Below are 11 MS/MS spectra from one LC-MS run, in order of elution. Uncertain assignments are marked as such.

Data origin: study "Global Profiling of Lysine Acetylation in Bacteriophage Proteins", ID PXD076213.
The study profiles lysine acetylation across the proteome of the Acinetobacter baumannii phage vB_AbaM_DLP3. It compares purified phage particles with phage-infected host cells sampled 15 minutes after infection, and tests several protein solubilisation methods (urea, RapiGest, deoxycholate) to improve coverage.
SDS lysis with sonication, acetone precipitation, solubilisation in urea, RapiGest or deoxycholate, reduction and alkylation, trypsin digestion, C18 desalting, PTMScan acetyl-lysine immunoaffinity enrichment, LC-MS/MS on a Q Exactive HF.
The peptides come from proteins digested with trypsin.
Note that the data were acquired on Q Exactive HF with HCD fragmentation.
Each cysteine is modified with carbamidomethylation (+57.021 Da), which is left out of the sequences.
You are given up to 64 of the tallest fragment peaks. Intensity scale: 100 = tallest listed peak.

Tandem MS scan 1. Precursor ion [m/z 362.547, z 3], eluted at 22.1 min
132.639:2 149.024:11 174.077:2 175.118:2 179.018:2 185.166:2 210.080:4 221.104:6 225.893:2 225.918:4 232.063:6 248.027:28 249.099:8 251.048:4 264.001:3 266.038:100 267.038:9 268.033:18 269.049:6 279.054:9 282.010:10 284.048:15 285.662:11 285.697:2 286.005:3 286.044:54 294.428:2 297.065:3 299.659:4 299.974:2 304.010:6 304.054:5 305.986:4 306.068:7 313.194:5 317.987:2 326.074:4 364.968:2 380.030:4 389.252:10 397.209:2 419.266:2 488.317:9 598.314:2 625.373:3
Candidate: [-17.0265]-QHLVHVTIR 45%; [-17.0265]-QHLVHVTLR 45%
These differ only by I and L, which have the same mass.
Observed mass: 1084.619 Da
Assignments (top candidate): 389.25: y3, 488.32: y4, 249.10: b2, 221.10: a2, 313.19: y5++, 299.66: b5++, 625.37: y5, 175.12: y1, 598.31: b5, 419.27: y7++

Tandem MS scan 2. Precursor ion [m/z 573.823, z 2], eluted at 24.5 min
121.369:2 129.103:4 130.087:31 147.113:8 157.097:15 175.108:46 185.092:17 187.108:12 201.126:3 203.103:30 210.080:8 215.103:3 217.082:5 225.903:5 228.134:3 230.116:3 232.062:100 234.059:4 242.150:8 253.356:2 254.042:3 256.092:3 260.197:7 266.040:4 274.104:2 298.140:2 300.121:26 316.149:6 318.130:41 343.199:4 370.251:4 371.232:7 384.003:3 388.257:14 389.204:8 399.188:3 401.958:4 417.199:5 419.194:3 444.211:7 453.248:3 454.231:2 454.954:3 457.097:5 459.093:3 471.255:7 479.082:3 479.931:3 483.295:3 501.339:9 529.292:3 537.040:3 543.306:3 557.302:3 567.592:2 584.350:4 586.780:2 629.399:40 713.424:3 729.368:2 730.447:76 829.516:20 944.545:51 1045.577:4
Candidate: TTDVTGAIQLK 99%
Calculated monoisotopic mass: 1145.6292 Da
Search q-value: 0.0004
Observed mass: 1145.631 Da
Residues whose order the peaks leave open: G6-A7
Assignments: 730.45: y7, 944.55: y9, 175.11: a2, 318.13: b3, 629.40: y6, 130.09: y1-NH3, 203.10: b2, 300.12: b3-H2O, 829.52: y8, 185.09: b2-H2O, 388.26: y3, 187.11: internal DV-CO, 501.34: y4, 147.11: y1, 389.20: a4, 242.15: internal IQ, 260.20: y2, 371.23: y3-NH3, 316.15: internal TDV, 217.08: internal TD, 417.20: b4, 129.10: y1-H2O, 343.20: internal TGAI, 215.10: internal DV, 713.42: y7-NH3, 399.19: b4-H2O, 230.12: internal TGA, 201.13: internal VT, 298.14: internal TDV-H2O

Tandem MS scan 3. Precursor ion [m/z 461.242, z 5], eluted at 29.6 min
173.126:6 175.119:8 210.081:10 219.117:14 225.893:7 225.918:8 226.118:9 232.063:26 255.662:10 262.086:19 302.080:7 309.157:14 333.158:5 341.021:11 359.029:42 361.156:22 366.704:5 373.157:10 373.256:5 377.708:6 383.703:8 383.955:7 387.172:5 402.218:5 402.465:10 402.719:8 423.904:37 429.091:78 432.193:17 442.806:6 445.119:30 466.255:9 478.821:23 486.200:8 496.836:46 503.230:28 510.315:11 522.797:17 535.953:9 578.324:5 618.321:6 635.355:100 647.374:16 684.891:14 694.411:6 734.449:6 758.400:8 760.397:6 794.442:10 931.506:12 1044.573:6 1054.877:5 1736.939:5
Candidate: M[+15.9949]NVAALGNM[+15.9949]VPQLHFHHVVR 99%
Calculated monoisotopic mass: 2301.1623 Da
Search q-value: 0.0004
Observed mass: 2301.174 Da
Residues whose order the peaks leave open: M1-N2, L6-N8, P11-Q12
Assignments: 635.36: y10++, 423.90: y10+++, 503.23: b5, 361.16: b3, 262.09: b2, 432.19: b4, 522.80: y8++, 647.37: y5, 684.89: y11++, 931.51: y7, 510.32: y4, 794.44: y6, 255.66: y4++, 226.12: internal PQ, 466.26: y7++, 175.12: y1, 758.40: y12++, 486.20: b5-NH3, 1044.57: y8, 373.26: y3, 333.16: a3

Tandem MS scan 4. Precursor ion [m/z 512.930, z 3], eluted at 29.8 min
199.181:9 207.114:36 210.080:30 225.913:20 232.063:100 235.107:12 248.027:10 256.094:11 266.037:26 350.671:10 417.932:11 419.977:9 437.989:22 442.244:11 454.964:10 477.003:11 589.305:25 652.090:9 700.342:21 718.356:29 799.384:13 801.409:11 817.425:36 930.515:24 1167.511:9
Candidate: YAEGSVLVEFGHTK 90%
Calculated monoisotopic mass: 1535.7620 Da
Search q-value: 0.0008
Observed mass: 1535.768 Da
Residues whose order the peaks leave open: Y1-A2, E3-V6, G11-K14
Assignments: 207.11: a2, 817.43: y7, 718.36: y6, 589.31: y5, 930.52: y8, 700.34: y6-H2O, 235.11: b2, 442.24: y4, 801.41: b8-H2O, 350.67: y6-H2O++

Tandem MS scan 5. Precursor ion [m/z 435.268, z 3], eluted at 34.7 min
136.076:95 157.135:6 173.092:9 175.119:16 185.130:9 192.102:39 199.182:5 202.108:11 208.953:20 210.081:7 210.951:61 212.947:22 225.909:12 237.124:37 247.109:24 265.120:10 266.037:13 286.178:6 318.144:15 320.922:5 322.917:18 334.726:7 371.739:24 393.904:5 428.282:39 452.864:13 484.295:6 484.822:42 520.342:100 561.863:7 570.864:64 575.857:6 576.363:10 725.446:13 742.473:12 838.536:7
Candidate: YTALIGALGLRR 99%
Calculated monoisotopic mass: 1302.7772 Da
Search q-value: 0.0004
Observed mass: 1302.782 Da
Residues whose order the peaks leave open: G6-R11
Assignments: 520.34: y10++, 136.08: Y immonium, 570.86: y11++, 484.82: y9++, 428.28: y8++, 237.12: a2, 371.74: y7++, 247.11: b2-H2O, 175.12: y1, 318.14: b3-H2O, 725.45: y7-NH3, 742.47: y7, 265.12: b2, 173.09: internal TA, 185.13: internal AL, 838.54: y8-NH3, 561.86: y11-H2O++, 286.18: internal TAL, 157.14: internal AL-CO, 484.30: y4-NH3

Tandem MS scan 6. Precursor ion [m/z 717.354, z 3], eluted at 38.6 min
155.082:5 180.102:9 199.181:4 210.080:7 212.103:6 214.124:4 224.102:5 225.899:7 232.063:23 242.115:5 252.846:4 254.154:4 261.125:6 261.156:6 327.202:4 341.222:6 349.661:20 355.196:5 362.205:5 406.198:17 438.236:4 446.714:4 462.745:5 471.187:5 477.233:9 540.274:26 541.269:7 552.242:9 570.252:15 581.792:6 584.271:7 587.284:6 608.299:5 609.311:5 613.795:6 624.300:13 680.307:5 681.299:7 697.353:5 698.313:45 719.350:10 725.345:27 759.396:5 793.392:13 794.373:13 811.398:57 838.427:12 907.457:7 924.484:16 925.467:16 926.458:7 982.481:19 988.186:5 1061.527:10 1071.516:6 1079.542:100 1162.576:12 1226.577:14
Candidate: NPDGSVQLIM[+15.9949]PGSITFDTNK 95%
Calculated monoisotopic mass: 2149.0361 Da
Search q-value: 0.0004
Observed mass: 2149.040 Da
Residues whose order the peaks leave open: N1-P2, D3-S5, N19-K20
Assignments: 1079.54: y10, 811.40: b8, 698.31: b7, 725.35: y6, 540.27: y10++, 982.48: y9, 924.48: b9, 925.47: y8, 570.25: b6, 1226.58: y11, 794.37: b8-NH3, 793.39: b8-H2O, 624.30: y5, 838.43: y7, 1162.58: y11-CH4SO, 1061.53: y10-H2O, 477.23: y4, 552.24: b6-H2O, 584.27: internal PDGSVQ, 907.46: b9-NH3, 341.22: internal VQL, 1071.52: b10, 581.79: y11-CH4SO++, 212.10: b2, 261.16: y2, 613.80: y11++, 680.31: b7-H2O, 155.08: internal PG, 242.12: internal PGS, 362.21: y3, 471.19: b5, 224.10: internal PGS-H2O, 355.20: internal PGSI

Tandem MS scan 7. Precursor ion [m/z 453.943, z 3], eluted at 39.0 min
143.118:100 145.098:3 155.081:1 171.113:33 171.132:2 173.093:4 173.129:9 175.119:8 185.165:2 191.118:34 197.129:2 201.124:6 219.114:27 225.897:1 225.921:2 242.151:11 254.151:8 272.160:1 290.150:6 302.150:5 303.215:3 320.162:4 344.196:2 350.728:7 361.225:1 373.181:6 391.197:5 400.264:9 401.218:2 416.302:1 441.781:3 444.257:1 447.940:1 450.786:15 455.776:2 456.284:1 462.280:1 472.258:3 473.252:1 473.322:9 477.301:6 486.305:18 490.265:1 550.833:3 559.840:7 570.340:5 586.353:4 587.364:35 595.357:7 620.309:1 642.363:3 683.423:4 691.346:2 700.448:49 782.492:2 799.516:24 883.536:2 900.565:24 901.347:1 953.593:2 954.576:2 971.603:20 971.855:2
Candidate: GIAFATVINGLKR 99%
Calculated monoisotopic mass: 1358.8034 Da
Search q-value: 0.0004
Observed mass: 1358.807 Da
Residues whose order the peaks leave open: G1-I2
Assignments: 143.12: a2, 700.45: y6, 587.36: y5, 191.12: internal AF-CO, 171.11: b2, 219.11: internal AF, 799.52: y7, 900.57: y8, 971.60: y9, 486.31: y9++, 450.79: y8++, 242.15: b3, 400.26: y7++, 173.13: internal TV-CO, 473.32: y4, 254.15: internal ATV-H2O, 175.12: y1, 559.84: y10++, 350.73: y6++, 595.36: y11++, 201.12: internal TV, 290.15: internal AFA, 477.30: y9-H2O++, 302.15: internal FAT-H2O, 570.34: y5-NH3, 391.20: internal AFAT, 173.09: internal AT, 683.42: y6-NH3, 586.35: y11-H2O++, 320.16: internal FAT, 441.78: y8-H2O++, 550.83: y10-H2O++, 145.10: internal AT-CO, 642.36: b7-H2O, 303.22: y2, 954.58: y9-NH3, 953.59: y9-H2O, 883.54: y8-NH3, 782.49: y7-NH3, 416.30: y3, 447.94: parent-H2O+++, 272.16: internal ATV, 155.08: internal AT-H2O

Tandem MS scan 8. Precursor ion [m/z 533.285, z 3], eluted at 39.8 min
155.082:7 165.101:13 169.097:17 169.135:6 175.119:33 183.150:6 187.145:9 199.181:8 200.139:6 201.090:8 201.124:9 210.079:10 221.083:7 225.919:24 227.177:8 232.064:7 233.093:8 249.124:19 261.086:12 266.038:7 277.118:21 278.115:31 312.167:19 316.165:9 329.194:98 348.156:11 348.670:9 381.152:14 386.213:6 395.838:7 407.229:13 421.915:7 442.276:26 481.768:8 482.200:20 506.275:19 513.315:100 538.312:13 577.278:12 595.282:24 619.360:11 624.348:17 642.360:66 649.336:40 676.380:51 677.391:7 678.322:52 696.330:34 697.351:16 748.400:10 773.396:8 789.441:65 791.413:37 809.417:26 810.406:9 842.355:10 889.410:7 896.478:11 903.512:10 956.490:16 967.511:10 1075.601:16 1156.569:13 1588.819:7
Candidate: DAGHTITIFEALPGR 99%
Calculated monoisotopic mass: 1596.8260 Da
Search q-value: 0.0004
Observed mass: 1596.833 Da
Residues whose order the peaks leave open: D1-H4, P13-G14
Assignments: 513.32: y5, 329.19: y3, 642.36: y6, 789.44: y7, 678.32: b7-H2O, 791.41: b8-H2O, 696.33: b7, 175.12: y1, 809.42: b8, 442.28: y4, 595.28: b6, 277.12: internal FE, 482.20: b5, 312.17: y3-NH3, 249.12: internal FE-CO, 624.35: y6-H2O, 956.49: b9, 381.15: b4, 1156.57: b11, 165.10: y3++, 577.28: b6-H2O, 348.16: internal FEA, 348.67: b7++, 155.08: internal PG, 386.21: y7-H2O++

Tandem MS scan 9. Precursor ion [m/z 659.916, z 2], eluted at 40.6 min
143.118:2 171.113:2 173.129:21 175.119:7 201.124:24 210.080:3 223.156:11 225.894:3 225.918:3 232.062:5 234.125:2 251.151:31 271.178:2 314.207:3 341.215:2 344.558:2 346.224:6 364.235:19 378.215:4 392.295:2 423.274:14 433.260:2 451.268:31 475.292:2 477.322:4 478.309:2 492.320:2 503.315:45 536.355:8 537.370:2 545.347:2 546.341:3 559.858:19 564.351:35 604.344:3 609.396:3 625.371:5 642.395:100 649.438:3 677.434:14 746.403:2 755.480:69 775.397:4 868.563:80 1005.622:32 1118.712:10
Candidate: TVLHLIPSGILR 99%
Calculated monoisotopic mass: 1317.8133 Da
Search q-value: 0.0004
Observed mass: 1317.817 Da
Residues whose order the peaks leave open: S8-L11
Assignments: 642.40: y6, 868.56: y8, 755.48: y7, 503.32: y9++, 564.35: b5, 1005.62: y9, 451.27: b4, 251.15: internal LH, 201.12: b2, 173.13: a2, 364.24: internal LHL, 559.86: y10++, 677.43: b6, 423.27: a4, 223.16: internal LH-CO, 1118.71: y10, 536.36: a5, 175.12: y1, 625.37: y6-NH3, 477.32: internal LHLI, 546.34: b5-H2O, 314.21: b3, 649.44: a6, 609.40: y11++, 271.18: y2-NH3, 545.35: y5, 171.11: internal GI, 143.12: internal GI-CO, 433.26: b4-H2O

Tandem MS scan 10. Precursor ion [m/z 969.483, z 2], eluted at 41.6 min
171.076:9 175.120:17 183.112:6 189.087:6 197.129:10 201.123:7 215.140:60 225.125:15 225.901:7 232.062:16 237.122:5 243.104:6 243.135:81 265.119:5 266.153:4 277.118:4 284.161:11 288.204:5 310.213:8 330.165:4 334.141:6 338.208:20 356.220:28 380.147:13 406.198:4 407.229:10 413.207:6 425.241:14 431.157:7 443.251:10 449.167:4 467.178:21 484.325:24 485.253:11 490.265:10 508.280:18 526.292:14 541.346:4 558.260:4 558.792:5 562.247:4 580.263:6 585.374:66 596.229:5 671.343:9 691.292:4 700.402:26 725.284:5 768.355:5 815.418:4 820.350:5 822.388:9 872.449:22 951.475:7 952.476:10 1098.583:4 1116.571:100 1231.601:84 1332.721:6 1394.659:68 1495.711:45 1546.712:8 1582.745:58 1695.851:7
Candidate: ELLSTYDFPGDDTPVIR 99%
Calculated monoisotopic mass: 1936.9418 Da
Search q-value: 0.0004
Observed mass: 1936.951 Da
Residues whose order the peaks leave open: E1-L2, P14-V15
Assignments: 1116.57: y10, 1231.60: y11, 243.14: b2, 1394.66: y12, 585.37: y5, 215.14: a2, 1582.75: y14, 1495.71: y13, 356.22: b3, 700.40: y6, 484.33: y4, 872.45: y8, 467.18: internal STYD, 338.21: b3-H2O, 175.12: y1, 225.13: b2-H2O, 526.29: b5-H2O, 425.24: b4-H2O, 380.15: internal TYD, 485.25: y9++, 952.48: y9-NH3, 443.25: b4, 197.13: internal PV, 822.39: b7, 171.08: internal ST-H2O, 310.21: internal PVI, 201.12: internal LS, 413.21: internal DTPV, 183.11: internal LS-H2O, 189.09: internal ST, 558.79: y10++, 288.20: y2, 237.12: internal TY-CO, 265.12: internal TY, 815.42: y7

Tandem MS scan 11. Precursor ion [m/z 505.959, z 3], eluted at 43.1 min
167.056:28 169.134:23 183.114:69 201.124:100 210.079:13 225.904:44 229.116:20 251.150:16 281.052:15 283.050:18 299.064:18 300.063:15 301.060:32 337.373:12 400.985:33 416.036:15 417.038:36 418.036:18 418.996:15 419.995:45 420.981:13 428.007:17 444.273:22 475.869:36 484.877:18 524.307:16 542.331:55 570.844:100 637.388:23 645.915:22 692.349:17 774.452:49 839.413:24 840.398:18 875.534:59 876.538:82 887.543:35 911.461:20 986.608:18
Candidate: EVFGPVLHIITYK 99%
Calculated monoisotopic mass: 1514.8497 Da
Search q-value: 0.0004
Observed mass: 1514.855 Da
Residues whose order the peaks leave open: E1-V2, I10-K13
Assignments: 570.84: y10++, 201.12: a2, 542.33: y9++, 774.45: y6, 887.54: y7, 637.39: y5, 444.27: y7++, 229.12: b2, 986.61: y8, 524.31: y4